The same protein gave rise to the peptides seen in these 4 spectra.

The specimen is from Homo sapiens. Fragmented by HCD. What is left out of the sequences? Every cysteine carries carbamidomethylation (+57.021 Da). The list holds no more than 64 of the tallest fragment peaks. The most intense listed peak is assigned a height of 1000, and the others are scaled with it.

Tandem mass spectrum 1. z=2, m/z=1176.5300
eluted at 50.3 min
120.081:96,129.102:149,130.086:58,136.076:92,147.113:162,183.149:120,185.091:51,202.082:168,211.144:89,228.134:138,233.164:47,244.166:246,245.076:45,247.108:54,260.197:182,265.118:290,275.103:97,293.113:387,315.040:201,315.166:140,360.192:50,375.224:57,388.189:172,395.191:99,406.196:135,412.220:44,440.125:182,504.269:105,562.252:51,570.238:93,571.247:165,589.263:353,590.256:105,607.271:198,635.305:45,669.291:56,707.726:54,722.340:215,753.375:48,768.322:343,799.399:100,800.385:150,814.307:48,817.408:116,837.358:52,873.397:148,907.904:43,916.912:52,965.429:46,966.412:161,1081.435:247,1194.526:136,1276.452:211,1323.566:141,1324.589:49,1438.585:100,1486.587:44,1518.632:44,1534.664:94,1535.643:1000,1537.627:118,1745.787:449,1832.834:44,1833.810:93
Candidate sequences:
#1 EYLNSPLPDEIDEN[+0.9840]SMEDIK (confidence 0.99)
Labelled peaks: 129.102 [y1-H2O]; 130.086 [y1-NH3]; 136.076 [imm(Y)]; 147.113 [y1]; 183.149 [PL-CO internal]; 185.091 [SP internal]; 202.082 [NS internal]; 211.144 [PL internal]; 228.134 [LN internal]; 245.076 [DE internal]; 260.197 [y2]; 265.118 [a2]; 275.103 [b2-H2O]; 293.113 [b2]; 315.166 [LNS internal]; 375.224 [y3]; 388.189 [b3-H2O]; 406.196 [b3]; 412.220 [LNSP internal]; 504.269 [y4]; 570.238 [PDEID internal]; 589.263 [b5-H2O]; 590.256 [b5-NH3]; 607.271 [b5]; 635.305 [y5]; 722.340 [y6]; 768.322 [y13 2+]; 799.399 [b7-H2O]; 800.385 [b7-NH3]; 817.408 [b7]; 837.358 [y7]; 873.397 [y15 2+]; 907.904 [y16-H2O 2+]; 916.912 [y16 2+]; 965.429 [y17-NH3 2+]; 966.412 [y8]; 1081.435 [y9]; 1194.526 [y10]; 1323.566 [y11]; 1438.585 [y12]; 1518.632 [y13-NH3]; 1535.643 [y13]; 1745.787 [y15]; 1832.834 [y16]

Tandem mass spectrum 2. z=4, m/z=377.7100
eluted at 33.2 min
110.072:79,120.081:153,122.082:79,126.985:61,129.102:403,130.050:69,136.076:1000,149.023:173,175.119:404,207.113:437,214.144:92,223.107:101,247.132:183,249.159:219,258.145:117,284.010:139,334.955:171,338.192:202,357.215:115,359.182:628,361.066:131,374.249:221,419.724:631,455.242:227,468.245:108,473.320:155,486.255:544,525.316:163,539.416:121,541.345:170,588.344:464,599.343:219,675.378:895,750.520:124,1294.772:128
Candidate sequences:
#1 KEVEIAYSDVAKR (confidence 0.99)
Labelled peaks: 136.076 [imm(Y)]; 175.119 [y1]; 258.145 [b2]; 338.192 [y6 2+]; 357.215 [b3]; 374.249 [y3]; 419.724 [y7 2+]; 455.242 [y8 2+]; 468.245 [b4-H2O]; 473.320 [y4]; 486.255 [b4]; 588.344 [y5]; 599.343 [b5]; 675.378 [y6]

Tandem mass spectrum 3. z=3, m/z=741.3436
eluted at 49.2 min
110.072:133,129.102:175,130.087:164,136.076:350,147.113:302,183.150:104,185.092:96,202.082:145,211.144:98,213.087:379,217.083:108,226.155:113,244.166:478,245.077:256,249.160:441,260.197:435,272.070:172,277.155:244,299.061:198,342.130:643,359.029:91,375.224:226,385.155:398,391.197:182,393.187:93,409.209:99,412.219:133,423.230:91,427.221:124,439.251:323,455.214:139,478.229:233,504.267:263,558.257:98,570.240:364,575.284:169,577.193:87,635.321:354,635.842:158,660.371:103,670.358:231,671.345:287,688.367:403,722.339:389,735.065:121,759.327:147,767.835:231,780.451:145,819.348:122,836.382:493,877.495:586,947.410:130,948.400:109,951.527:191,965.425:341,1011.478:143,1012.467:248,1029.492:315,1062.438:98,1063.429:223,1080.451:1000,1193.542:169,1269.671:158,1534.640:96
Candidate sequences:
#1 YLNSPLPDEIDENSMEDIK (confidence 0.99)
Labelled peaks: 129.102 [y1-H2O]; 130.087 [y1-NH3]; 136.076 [imm(Y)]; 147.113 [y1]; 183.150 [PL-CO internal]; 185.092 [SP internal]; 202.082 [NS internal]; 211.144 [PL internal]; 213.087 [PD internal]; 217.083 [DE-CO internal]; 245.077 [DE internal]; 249.160 [a2]; 260.197 [y2]; 277.155 [b2]; 342.130 [PDE internal]; 375.224 [y3]; 391.197 [b3]; 412.219 [LNSP internal]; 455.214 [LPDE internal]; 478.229 [b4]; 504.267 [y4]; 558.257 [b5-NH3]; 570.240 [PDEID internal]; 575.284 [b5]; 660.371 [a6]; 670.358 [b6-H2O]; 671.345 [b6-NH3]; 688.367 [b6]; 722.339 [y6]; 759.327 [y13-NH3 2+]; 767.835 [y13 2+]; 819.348 [y7-NH3]; 836.382 [y7]; 947.410 [y8-H2O]; 948.400 [y8-NH3]; 965.425 [y8]; 1011.478 [b9-H2O]; 1012.467 [b9-NH3]; 1029.492 [b9]; 1062.438 [y9-H2O]; 1063.429 [y9-NH3]; 1080.451 [y9]; 1193.542 [y10]

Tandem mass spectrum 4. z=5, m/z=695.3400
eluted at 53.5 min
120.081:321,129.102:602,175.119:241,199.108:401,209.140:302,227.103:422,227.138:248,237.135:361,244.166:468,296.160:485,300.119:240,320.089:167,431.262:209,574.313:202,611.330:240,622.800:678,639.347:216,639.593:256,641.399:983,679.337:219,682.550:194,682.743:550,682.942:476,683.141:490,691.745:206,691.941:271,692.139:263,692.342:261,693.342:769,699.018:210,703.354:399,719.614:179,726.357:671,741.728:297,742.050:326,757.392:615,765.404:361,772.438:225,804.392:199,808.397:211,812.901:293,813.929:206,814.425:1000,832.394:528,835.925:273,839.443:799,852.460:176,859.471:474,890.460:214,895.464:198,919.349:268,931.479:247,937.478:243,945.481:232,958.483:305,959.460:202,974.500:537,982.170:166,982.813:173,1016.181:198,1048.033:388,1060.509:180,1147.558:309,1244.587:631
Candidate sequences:
#1 PESNTAGM[+15.9949]DIFAKFSAYIKNSRPEANEALER (confidence 0.99)
Labelled peaks: 120.081 [imm(F)]; 175.119 [y1]; 199.108 [a2]; 227.103 [b2]; 320.089 [GM[+15.9949]D internal]; 691.745 [precursor-H2O 5+]; 691.941 [precursor-NH3 5+]; 692.139 [precursor-NH3 5+ 13C]; 692.342 [precursor-NH3 5+ 13C2]; 693.342 [y12 2+]; 699.018 [y18 3+]; 741.728 [y19 3+]; 757.392 [y13 2+]; 765.404 [y20 3+]; 813.929 [y14 2+]; 814.425 [y21 3+]; 890.460 [y23 3+]; 895.464 [y15 2+]; 919.349 [b9]; 958.483 [y25 3+]; 974.500 [y17 2+]; 982.170 [y26 3+]; 1048.033 [y18 2+]

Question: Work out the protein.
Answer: Chloride intracellular channel protein 4 (CLIC4, Q9Y696).

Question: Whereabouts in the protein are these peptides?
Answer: PESNTAGMDIFAKFSAYIKNSRPEANEALER (112-142), EYLNSPLPDEIDENSMEDIK (153-172), YLNSPLPDEIDENSMEDIK (154-172), KEVEIAYSDVAKR (238-250).

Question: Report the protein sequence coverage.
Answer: 25%, that is 64 of 253 residues.